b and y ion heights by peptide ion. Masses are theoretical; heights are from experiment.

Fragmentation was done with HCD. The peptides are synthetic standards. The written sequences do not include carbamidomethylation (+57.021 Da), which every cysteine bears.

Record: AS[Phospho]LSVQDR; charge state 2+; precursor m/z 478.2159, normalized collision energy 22
175.119; I=90 "y1"
239.043; I=100 "b2"
290.146; I=90 "y2"
302.656; I=40 "y5^2"
359.198; I=80 "y6^2"
418.204; I=310 "y3"
517.273; I=320 "y4"
604.305; I=999 "y5"
717.389; I=160 "y6"
884.387; I=20 "y7"

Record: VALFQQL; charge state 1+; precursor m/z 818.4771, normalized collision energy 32
132.102; I=70 "y1"
171.113; I=430 "b2"
260.160; I=340 "y2"
284.197; I=999 "b3"
388.219; I=150 "y3"
431.265; I=210 "b4"
535.287; I=60 "y4"
559.324; I=130 "b5"
648.372; I=20 "y5"
687.382; I=100 "b6"

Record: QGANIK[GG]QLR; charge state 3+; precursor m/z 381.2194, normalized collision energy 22
175.119; I=150 "y1"
186.087; I=50 "b2"
208.634; I=10 "y3^2"
257.124; I=20 "b3"
288.203; I=290 "y2"
329.703; I=400 "y4^2"
363.698; I=20 "b6^2"
371.167; I=40 "b4"
386.245; I=200 "y5^2"
416.262; I=999 "y3"
443.267; I=80 "y6^2"
478.785; I=50 "y7^2"
484.251; I=70 "b5"
507.296; I=80 "y8^2"
658.399; I=200 "y4"
771.484; I=30 "y5"

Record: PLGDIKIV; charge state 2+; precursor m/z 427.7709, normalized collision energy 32
118.086; I=130 "y1"
211.144; I=380 "b2"
231.170; I=190 "y2"
268.166; I=130 "b3"
312.689; I=40 "b6^2"
359.265; I=210 "y3"
369.231; I=130 "b7^2"
383.193; I=999 "b4"
472.349; I=100 "y4"
496.277; I=350 "b5"
624.372; I=260 "b6"
644.398; I=160 "y6"
757.482; I=140 "y7"

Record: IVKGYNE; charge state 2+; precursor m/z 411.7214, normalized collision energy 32
148.060; I=440 "y1"
213.160; I=170 "b2"
262.103; I=190 "y2"
561.340; I=70 "b5"
610.283; I=999 "y5"
709.352; I=509 "y6"